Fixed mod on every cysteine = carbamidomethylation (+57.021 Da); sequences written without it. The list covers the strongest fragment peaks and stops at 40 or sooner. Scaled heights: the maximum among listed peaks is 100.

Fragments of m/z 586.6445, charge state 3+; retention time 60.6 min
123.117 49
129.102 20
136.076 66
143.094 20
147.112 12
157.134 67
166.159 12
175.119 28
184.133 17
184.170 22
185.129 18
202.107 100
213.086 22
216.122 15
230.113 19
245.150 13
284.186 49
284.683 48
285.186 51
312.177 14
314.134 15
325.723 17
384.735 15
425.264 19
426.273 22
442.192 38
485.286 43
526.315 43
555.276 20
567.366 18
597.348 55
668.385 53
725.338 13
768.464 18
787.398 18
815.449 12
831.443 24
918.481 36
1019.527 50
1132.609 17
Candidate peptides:
1. ALPDTQITSYAATLHR 0.99
Mods: none
Explained intensity: 51%
Cleavages seen: 11 of 15
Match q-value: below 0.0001
Source protein: Hyccin 2 (Hycc2, Q8C729)
Taxon: Mus musculus
Neutral mass: 1756.912 Da
Fragment assignments: 136.076 -> imm(Y), 157.134 -> a2, 175.119 -> y1, 185.129 -> b2, 213.086 -> int PD, 230.113 -> int TQ, 312.177 -> y2, 314.134 -> int PDT, 425.264 -> y3, 442.192 -> int PDTQ, 526.315 -> y4, 555.276 -> int PDTQI, 597.348 -> y5, 668.385 -> y6, 787.398 -> y14(2+), 831.443 -> y7, 918.481 -> y8, 1019.527 -> y9, 1132.609 -> y10

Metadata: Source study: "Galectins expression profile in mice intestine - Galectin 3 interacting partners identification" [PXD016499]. The sample originates from Mus musculus. Digestion enzyme: trypsin. The fragments were produced by HCD.